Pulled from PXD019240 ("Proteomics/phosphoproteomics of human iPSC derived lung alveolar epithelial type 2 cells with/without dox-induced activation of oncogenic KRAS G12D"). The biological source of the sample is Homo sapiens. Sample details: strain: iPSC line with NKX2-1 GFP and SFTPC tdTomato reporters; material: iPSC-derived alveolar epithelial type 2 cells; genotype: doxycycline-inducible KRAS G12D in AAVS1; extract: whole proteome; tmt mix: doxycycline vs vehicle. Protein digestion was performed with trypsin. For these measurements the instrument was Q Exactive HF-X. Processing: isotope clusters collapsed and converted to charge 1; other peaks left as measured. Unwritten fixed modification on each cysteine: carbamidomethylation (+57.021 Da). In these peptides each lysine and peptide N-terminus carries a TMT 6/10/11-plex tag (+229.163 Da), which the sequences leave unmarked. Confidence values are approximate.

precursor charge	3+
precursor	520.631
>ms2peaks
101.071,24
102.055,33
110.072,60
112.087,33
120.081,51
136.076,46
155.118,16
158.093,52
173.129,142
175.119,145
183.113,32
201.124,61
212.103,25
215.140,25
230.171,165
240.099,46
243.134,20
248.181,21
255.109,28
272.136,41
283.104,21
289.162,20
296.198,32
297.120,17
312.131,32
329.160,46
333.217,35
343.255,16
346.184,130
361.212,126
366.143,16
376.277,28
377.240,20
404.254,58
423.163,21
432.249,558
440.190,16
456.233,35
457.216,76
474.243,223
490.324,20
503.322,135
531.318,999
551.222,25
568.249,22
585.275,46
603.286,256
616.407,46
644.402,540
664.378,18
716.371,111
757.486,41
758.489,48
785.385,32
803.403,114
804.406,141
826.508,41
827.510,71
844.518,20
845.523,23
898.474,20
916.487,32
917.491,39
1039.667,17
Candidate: MAVILSLEQGNR (prob. 0.99)
Modified residues: only the fixed ones
Theoretical neutral mass: 1558.8704 Da
Explained intensity: 83%
Protein match: TP53-binding protein 1 (TP53BP1, Q12888)
Taxon: Homo sapiens
Observed mass: 1558.871 Da
Annotated peaks:
b3 531.318
b2 432.249
b4 644.402
y5 603.286
y4 474.243
cleaved tag 230.171
y1 175.119
internal-LS-CO 173.129
a3 503.322
y3 346.184
b1 361.212
y7 803.403
y6 716.371
y4-NH3 457.216
internal-LS 201.124
a2 404.254
y1-NH3 158.093
y5-H2O 585.275
a4 616.407
y3-NH3 329.160
b5 757.486
b6-H2O 826.508
y2-NH3 272.136
y4-H2O 456.233
a1 333.217
E immonium 102.055
R-NH3 immonium 112.087
internal-LS-H2O 183.113
y7-H2O 785.385
y8 916.487
internal-LE-CO 215.140
Q immonium 101.071
y2 289.162
internal-LE 243.134
y8-H2O 898.474
b6 844.518